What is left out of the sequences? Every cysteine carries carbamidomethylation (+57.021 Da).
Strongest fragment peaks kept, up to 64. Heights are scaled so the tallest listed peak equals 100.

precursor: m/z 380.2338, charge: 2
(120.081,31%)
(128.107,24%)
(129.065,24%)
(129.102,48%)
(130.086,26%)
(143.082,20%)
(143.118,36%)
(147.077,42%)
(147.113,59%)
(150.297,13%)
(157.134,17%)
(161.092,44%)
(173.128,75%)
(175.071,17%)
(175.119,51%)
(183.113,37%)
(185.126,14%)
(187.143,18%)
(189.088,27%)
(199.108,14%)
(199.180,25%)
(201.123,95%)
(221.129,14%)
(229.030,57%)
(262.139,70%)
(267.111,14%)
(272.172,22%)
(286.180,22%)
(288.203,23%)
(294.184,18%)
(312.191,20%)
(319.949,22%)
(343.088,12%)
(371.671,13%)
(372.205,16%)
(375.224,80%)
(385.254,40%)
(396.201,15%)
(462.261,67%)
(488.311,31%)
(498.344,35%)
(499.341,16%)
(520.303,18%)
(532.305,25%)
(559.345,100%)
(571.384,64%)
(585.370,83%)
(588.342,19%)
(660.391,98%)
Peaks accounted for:
y1 +K 147.113
y2 +D 262.139
y3 +L 375.224
y4 +I 488.311
y5 +A 559.345
y6 +T 660.391
b2 +VT 201.123
y1-H2O 129.102
y1-NH3 130.086
b2-H2O 183.113
a2 173.128
Matches:
1. VTAILDK 99%
Modified residues: none
Formula: C34H62N8O11
Organism: Homo sapiens
Precursor neutral mass: 758.453 Da

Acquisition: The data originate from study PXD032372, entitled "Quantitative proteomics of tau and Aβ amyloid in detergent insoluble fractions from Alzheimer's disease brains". Taxonomy: Homo sapiens. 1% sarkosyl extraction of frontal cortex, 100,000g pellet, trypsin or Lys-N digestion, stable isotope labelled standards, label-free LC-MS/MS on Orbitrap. Recorded for this sample: material: frontal cortex; clinical group: Alzheimer's disease. Protein cleavage by trypsin. Run on Orbitrap Eclipse, fragmented with HCD.